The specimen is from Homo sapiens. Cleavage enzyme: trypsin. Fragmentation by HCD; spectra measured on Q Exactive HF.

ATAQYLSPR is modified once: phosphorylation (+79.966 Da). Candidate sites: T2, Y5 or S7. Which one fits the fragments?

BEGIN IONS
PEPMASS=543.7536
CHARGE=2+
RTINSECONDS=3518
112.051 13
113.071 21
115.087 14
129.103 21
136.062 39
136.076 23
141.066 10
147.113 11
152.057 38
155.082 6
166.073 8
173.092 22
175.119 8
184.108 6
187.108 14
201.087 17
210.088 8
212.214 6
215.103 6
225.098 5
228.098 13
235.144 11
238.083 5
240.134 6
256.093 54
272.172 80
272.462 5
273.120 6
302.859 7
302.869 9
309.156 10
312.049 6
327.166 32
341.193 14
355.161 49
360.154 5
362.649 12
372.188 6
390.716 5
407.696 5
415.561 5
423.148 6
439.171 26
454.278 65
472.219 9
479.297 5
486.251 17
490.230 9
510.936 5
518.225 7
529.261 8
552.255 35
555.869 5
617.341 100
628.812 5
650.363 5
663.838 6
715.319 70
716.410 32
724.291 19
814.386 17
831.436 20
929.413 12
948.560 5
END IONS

The peptide is ATAQYLS[Phospho]PR, with the modification on S7. It is S7, and not Y5, that fits y3 at 439.171 and y4 at 552.255. Putting the modification on S7 matches y3 at 439.171, y4 at 552.255 and y5 at 715.319; putting it on T2 does not.

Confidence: 0.99
Peak annotations: y1 175.12; y2 272.17; y3 439.17; y4 552.26; y5 715.32; b2 173.09; b4 372.19; y3-H3PO4 341.19; y4-H3PO4 454.28; y5-H3PO4 617.34; b2-H2O 155.08; b4-NH3 355.16; b5-NH3 518.23; Imm-Y 136.08